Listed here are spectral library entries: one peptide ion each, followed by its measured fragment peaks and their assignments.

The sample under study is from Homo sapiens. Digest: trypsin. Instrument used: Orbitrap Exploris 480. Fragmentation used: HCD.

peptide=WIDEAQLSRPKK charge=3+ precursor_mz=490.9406
120.081 : 38
129.102 : 100 y1-H2O+
130.066 : 9
130.086 : 48 y1-NH3+
132.081 : 14
136.076 : 15
147.113 : 59 y1+
155.081 : 9
159.092 : 38 immonium W
166.061 : 27
170.060 : 38
173.129 : 11
175.119 : 29
199.180 : 10
200.142 : 10
201.124 : 9
207.124 : 17
209.103 : 11
217.082 : 9
217.134 : 11
228.475 : 38
235.119 : 67
245.074 : 17
255.149 : 18
260.198 : 28
272.176 : 27 a2+
337.181 : 26
378.186 : 9
441.756 : 36
446.747 : 12
485.745 : 10
486.253 : 12
487.255 : 12
534.276 : 15
534.781 : 18
551.276 : 9
566.273 : 10
586.326 : 16 y10++
588.288 : 13
591.322 : 10
594.289 : 38
605.293 : 12
615.400 : 18 y5+
622.314 : 10
623.313 : 14
674.399 : 12
678.861 : 11
679.358 : 12
692.379 : 13
712.447 : 10
720.367 : 15
728.486 : 18 y6+
730.378 : 9
739.381 : 15
744.882 : 9
745.445 : 36
748.360 : 11
787.394 : 9
799.423 : 10
801.421 : 9
805.462 : 9
856.539 : 11 y7+
882.494 : 10
927.573 : 9 y8+
ID confidence: 0.99